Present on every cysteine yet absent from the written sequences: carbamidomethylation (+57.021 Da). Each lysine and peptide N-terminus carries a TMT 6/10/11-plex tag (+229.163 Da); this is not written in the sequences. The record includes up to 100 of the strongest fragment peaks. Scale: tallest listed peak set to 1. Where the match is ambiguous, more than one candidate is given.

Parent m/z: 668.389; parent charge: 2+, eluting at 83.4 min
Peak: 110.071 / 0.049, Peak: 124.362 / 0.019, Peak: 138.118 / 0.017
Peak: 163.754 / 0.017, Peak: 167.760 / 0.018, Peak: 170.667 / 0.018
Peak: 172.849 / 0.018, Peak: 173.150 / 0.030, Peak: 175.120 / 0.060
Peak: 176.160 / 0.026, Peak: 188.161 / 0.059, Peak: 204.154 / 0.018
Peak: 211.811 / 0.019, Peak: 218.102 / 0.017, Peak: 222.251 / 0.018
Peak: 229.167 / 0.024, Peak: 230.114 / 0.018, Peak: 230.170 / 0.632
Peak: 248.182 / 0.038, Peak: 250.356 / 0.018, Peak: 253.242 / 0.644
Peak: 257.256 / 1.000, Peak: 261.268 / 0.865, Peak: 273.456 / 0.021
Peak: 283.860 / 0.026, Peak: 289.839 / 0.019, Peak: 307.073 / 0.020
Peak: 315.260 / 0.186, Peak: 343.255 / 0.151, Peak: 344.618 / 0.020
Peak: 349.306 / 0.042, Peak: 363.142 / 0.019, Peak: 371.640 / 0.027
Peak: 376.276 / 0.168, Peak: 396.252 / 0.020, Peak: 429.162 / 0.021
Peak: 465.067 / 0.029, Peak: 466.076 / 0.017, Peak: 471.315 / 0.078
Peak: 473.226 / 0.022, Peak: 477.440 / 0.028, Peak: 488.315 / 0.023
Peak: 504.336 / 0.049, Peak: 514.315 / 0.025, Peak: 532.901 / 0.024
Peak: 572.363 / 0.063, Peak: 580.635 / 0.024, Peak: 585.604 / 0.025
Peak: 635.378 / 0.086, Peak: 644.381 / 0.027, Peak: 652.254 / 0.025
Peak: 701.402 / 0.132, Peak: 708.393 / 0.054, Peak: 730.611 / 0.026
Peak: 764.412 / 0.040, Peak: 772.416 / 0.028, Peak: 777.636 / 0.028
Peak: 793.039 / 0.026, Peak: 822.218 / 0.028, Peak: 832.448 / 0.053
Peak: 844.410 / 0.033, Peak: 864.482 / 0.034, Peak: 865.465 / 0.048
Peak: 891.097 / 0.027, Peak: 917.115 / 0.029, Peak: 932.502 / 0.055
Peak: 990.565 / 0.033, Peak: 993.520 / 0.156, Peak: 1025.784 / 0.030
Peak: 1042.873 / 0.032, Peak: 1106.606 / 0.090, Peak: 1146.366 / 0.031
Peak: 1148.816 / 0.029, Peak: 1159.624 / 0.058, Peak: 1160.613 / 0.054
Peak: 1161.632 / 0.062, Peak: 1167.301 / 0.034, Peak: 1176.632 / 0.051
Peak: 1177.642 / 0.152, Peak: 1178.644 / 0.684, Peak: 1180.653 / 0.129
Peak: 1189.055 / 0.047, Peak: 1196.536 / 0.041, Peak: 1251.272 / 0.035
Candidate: IQTEMQK - 0.99
PTMs: only the fixed ones | Elemental formula: C52[13C]8H104N12[15N]2O17S | Calculated mass: 1334.7634 Da | Backbone bonds with an ion: 6 of 6 | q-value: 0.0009 | Source protein: Dynein heavy chain, axonemal (MGAL_10B063052, A0A8B6HBF9) | Protein positions: 1420-1426 | Protein's organism: Mytilus galloprovincialis | Precursor neutral mass: 1334.763 Da
Peak identities: 376.28 [y1]; 504.34 [y2]; 635.38 [y3]; 764.41 [y4]; 865.47 [y5]; 993.52 [y6]; 343.26 [b1]; 471.32 [b2]; 572.36 [b3]; 701.40 [b4]; 832.45 [b5]; 315.26 [a1]; 230.17 [intact tag]

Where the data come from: Sample: Mytilus galloprovincialis. The peptides come from proteins digested with trypsin. Instrument | LTQ Orbitrap Elite.